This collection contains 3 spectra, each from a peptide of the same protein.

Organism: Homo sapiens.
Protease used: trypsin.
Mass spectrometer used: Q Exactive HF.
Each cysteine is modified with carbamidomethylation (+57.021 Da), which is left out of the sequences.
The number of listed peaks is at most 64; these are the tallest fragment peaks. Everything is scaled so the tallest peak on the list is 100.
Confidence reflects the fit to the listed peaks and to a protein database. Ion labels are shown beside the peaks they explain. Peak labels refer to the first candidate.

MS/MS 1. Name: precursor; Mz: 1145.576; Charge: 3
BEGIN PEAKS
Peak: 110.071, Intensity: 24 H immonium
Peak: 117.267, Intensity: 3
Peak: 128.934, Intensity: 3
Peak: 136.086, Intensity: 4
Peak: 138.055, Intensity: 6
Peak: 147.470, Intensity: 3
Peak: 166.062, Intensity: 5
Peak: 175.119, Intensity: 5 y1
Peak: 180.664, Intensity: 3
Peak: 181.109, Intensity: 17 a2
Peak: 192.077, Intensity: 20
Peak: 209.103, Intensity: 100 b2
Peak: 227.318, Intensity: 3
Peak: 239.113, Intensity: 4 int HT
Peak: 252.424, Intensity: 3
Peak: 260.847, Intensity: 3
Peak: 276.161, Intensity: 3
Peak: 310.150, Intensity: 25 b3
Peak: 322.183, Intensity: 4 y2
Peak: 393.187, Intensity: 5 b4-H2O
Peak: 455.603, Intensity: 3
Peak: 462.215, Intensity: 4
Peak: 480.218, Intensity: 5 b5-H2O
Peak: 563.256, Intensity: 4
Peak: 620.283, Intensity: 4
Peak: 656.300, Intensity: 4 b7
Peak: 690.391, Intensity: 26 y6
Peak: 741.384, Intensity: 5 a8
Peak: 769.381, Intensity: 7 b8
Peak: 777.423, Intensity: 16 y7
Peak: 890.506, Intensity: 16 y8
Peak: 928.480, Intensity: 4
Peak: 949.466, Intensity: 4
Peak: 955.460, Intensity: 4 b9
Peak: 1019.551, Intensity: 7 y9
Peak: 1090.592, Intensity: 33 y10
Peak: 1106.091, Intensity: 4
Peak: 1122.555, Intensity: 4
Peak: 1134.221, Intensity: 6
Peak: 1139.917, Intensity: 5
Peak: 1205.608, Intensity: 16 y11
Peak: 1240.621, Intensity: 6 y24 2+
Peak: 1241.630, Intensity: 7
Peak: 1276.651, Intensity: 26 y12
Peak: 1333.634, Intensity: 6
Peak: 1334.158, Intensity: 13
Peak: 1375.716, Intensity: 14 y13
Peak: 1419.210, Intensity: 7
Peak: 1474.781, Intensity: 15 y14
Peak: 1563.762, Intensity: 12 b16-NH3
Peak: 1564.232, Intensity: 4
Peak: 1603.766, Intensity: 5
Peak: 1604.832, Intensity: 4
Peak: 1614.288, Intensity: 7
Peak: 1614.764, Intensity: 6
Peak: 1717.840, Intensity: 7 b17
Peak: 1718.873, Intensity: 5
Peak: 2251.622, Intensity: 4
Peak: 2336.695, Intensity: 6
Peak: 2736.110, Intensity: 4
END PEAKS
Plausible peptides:
#1 AHTTSTGLWGLVNNAGHNEVVADAELSPVATFR, probability 99%

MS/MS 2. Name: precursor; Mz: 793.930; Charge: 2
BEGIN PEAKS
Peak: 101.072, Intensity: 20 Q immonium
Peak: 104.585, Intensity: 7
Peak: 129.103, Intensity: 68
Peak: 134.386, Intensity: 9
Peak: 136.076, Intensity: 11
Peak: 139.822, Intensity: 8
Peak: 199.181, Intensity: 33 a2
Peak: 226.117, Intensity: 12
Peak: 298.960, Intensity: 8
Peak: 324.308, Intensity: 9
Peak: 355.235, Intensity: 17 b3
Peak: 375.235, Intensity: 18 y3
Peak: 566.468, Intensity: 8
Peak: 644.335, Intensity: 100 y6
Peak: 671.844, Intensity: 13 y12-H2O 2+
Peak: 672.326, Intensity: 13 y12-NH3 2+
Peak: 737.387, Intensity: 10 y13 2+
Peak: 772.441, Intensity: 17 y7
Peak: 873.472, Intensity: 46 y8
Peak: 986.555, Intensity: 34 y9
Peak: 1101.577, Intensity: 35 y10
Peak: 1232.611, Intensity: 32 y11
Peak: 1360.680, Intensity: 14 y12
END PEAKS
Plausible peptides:
#1 LLQMDLTKPGDISR, probability 99%

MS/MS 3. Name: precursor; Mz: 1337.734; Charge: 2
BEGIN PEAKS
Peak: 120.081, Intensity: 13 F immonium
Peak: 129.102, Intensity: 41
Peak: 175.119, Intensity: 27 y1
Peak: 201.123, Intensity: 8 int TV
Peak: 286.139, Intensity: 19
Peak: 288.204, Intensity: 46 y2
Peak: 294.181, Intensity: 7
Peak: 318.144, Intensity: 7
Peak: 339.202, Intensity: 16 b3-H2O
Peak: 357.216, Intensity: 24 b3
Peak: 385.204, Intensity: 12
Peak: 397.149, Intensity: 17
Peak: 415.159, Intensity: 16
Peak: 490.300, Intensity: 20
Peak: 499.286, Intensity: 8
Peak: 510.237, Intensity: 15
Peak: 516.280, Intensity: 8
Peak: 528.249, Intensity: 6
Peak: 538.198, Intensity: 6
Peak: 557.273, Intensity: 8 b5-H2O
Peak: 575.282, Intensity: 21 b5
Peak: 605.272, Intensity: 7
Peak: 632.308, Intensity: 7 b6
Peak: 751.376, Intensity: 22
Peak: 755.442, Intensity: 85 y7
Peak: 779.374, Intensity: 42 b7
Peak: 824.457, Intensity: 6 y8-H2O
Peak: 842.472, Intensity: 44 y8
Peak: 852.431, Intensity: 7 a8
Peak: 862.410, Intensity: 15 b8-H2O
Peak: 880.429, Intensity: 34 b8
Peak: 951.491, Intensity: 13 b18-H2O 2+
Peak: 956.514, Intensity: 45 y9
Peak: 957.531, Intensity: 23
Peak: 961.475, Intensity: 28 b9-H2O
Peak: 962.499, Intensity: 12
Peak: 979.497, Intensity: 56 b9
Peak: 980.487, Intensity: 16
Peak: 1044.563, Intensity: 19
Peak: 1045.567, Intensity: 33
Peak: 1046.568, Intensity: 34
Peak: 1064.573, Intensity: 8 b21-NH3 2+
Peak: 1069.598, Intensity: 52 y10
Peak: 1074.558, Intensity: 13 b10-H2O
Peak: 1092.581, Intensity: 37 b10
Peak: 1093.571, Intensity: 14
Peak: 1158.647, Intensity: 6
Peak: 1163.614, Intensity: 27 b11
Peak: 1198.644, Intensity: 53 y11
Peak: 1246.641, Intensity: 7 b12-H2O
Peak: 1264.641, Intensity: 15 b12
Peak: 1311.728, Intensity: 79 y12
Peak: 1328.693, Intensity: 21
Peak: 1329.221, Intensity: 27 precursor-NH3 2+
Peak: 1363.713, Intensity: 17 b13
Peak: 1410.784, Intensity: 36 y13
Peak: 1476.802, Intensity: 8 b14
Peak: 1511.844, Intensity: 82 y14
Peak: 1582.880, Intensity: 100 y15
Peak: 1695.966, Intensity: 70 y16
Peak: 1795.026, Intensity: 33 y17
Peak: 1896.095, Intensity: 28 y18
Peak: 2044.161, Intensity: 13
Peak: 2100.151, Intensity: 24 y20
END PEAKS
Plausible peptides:
#1 KLDSMGFTVLATVLELNSPGAIELR, probability 99%

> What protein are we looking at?
11-beta-hydroxysteroid dehydrogenase type 2 (HSD11B2, P80365).

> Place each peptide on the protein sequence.
KLDSMGFTVLATVLELNSPGAIELR (101-125), LLQMDLTKPGDISR (134-147), AHTTSTGLWGLVNNAGHNEVVADAELSPVATFR (154-186).

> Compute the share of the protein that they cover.
18% (72 of 405 residues).